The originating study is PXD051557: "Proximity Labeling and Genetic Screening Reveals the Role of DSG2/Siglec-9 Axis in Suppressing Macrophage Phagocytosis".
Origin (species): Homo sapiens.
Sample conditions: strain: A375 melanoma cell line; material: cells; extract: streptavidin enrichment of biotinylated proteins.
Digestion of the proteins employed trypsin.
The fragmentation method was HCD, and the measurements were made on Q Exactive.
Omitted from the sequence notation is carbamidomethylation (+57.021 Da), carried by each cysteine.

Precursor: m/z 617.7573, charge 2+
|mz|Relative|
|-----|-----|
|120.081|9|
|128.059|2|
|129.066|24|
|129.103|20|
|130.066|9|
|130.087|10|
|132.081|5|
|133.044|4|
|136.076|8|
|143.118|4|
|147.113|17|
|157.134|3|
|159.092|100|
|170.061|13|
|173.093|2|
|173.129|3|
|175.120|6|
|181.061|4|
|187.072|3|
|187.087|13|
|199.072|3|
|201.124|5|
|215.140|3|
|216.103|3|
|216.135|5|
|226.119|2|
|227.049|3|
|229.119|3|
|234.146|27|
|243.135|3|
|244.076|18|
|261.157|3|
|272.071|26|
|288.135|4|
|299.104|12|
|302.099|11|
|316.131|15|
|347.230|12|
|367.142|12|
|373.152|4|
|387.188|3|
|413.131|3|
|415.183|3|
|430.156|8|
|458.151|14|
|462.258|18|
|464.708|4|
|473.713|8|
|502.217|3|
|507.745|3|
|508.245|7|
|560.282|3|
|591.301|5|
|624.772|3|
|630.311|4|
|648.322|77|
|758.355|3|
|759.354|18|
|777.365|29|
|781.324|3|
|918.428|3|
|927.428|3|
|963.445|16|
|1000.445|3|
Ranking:
1. [Gln->pyro-Glu]-QCWEGEDLSK: 0.99
PTMs: cyclisation to pyroglutamate on the N-terminus | Monoisotopic mass: 1233.4972 Da | Precursor error: +2.3 ppm | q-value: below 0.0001 | Observed mass: 1233.500 Da
Peak labels: y1-H2O = 129.103; y1-NH3 = 130.087; immonium C(cam) = 133.044; y1 = 147.113; immonium W = 159.092; LS-CO internal = 173.129; EG internal = 187.072; LS internal = 201.124; y2-H2O = 216.135; DL internal = 229.119; y2 = 234.146; a2 = 244.076; b2 = 272.071; WE-CO internal = 288.135; GED internal = 302.099; WE internal = 316.131; y3 = 347.230; WEG internal = 373.152; GEDL internal = 415.183; a3 = 430.156; b3 = 458.151; y4 = 462.258; y8-NH3^2+ = 473.713; y5 = 591.301; y6-H2O = 630.311; y6 = 648.322; y7-H2O = 759.354; y7 = 777.365; y8 = 963.445